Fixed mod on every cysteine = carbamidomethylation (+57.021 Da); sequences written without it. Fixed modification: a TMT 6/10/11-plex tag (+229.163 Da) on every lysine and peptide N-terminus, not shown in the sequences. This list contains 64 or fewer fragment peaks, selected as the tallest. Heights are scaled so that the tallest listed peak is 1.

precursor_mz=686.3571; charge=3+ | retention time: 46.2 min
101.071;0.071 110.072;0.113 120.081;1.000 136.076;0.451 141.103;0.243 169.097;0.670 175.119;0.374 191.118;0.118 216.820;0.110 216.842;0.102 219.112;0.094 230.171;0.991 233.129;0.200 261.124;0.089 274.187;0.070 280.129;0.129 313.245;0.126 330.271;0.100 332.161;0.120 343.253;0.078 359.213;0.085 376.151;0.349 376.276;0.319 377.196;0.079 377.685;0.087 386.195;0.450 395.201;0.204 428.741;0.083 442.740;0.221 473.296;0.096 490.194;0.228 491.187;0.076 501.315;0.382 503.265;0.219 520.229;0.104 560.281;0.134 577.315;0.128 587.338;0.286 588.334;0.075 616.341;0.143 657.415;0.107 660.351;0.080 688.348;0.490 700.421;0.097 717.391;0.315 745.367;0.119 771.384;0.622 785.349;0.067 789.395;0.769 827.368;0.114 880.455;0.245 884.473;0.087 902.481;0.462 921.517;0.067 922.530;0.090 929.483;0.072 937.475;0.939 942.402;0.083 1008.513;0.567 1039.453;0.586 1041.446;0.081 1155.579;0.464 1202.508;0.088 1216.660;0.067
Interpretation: SADGQTLFAGYTDNLVR
Match confidence: 99%
Mods: only the fixed ones
Chemical formula: C87[13C]4H142N23[15N]O30
Precursor error: +3.2 ppm
Bonds covered: 13 of 16
Peptide ends: one end was not made by the enzyme
Stretches of unproven order: S1-D3, N14-L15
Matched peaks: 175.119: y1, 274.187: y2, 501.315: y4, 616.341: y5, 717.391: y6, 880.455: y7, 937.475: y8, 1008.513: y9, 1155.579: y10, 503.265: b3, 560.281: b4, 688.348: b5, 789.395: b6, 902.481: b7, 771.384: b6-H2O, 884.473: b7-H2O, 660.351: a5, 191.118: FA-CO internal, 219.112: FA internal, 101.071: imm. Q, 120.081: imm. F, 136.076: imm. Y, 230.171: whole tag

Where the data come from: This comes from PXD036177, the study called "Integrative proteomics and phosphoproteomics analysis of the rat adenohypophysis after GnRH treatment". Derived from Rattus norvegicus. Experimental condition: material: adenohypophysis; multiplexed conditions: negative control and GnRH (gonadorelin) treated. The proteins underwent trypsin digestion. Run on Q Exactive HF, fragmented with HCD.